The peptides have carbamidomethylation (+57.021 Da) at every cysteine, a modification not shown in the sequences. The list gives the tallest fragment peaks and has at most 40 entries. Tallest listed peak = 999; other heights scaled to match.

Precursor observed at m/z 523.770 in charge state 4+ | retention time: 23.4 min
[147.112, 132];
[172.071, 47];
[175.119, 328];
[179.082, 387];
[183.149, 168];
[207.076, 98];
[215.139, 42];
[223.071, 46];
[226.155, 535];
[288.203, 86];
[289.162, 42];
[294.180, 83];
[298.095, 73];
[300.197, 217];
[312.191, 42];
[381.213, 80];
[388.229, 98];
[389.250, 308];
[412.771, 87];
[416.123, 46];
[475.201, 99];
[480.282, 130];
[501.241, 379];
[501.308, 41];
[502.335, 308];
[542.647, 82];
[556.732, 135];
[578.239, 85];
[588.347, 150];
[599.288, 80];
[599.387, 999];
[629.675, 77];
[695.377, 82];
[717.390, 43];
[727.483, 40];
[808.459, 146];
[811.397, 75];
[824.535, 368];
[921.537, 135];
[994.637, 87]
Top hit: (carb)-YTCHVQHEGLPKPLTLR, 90%
Mods: carbamylation on the N-terminus
Calculated mass: 2091.0684 Da
Share of listed intensity explained: 64%
Measured neutral mass: 2091.051 Da
Interpreted peaks: {"175.12": "y1+", "288.20": "y2+", "389.25": "y3+", "502.34": "y4+", "599.39": "y5+", "300.20": "y5++", "727.48": "y6+", "824.54": "y7+", "412.77": "y7++", "994.64": "y9+", "207.08": "b1+", "578.24": "b9++", "179.08": "a1+", "215.14": "int. LT", "226.16": "int. PK", "294.18": "int. PLT-H2O", "298.10": "int. CH", "312.19": "int. PLT"}

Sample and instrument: Sampled organism(s): Homo sapiens. Recorded for this sample: material: lung tissue; clinical group: lung squamous cell carcinoma tumor; method: label-free LC-MS/MS, Q Exactive, basic reversed-phase fractionation; fraction: bRPLC fraction 02. Proteolysis was carried out with trypsin. Note that fragmentation was by HCD.